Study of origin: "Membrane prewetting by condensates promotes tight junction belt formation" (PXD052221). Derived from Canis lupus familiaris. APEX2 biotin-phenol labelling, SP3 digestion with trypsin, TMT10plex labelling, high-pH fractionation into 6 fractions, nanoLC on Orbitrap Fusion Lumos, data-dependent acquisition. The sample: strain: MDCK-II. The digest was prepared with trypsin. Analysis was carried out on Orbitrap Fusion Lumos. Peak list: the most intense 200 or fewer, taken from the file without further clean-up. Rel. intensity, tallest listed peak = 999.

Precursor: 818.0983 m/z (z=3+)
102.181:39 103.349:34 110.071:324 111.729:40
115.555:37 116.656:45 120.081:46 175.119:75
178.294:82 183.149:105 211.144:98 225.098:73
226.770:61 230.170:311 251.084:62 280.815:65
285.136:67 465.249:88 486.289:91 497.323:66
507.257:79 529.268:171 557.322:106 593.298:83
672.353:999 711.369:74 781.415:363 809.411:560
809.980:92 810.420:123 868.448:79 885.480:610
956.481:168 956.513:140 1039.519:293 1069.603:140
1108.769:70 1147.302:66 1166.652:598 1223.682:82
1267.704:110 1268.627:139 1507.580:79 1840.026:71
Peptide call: (+229.16)-GAQADHFTQTPLAPGTEVQVR (99%)
Modified residues: a TMT 6/10/11-plex tag on the N-terminus | Chemical formula: C104[13C]4H171N30[15N]O34 | Monoisotopic mass: 2451.2709 Da | Error: +0.9 ppm | Measured neutral mass: 2451.273 Da | Residues the ladder does not order: G1-Q3, P14-V20
Peak annotations: 110.071 = immonium H, 120.081 = immonium F, 175.119 = y1, 183.149 = int(PL-CO), 211.144 = int(PL), 230.170 = tag ion, 285.136 = int(HF), 486.289 = b3, 529.268 = b8++, 557.322 = b4, 593.298 = b9++, 672.353 = b5, 781.415 = a6, 809.411 = b6, 810.420 = b6 isotope, 868.448 = y8-NH3, 885.480 = y8, 956.481 = b7, 956.513 = y9, 1039.519 = b8-H2O, 1069.603 = y10, 1166.652 = y11, 1267.704 = y12, 1268.627 = b10-H2O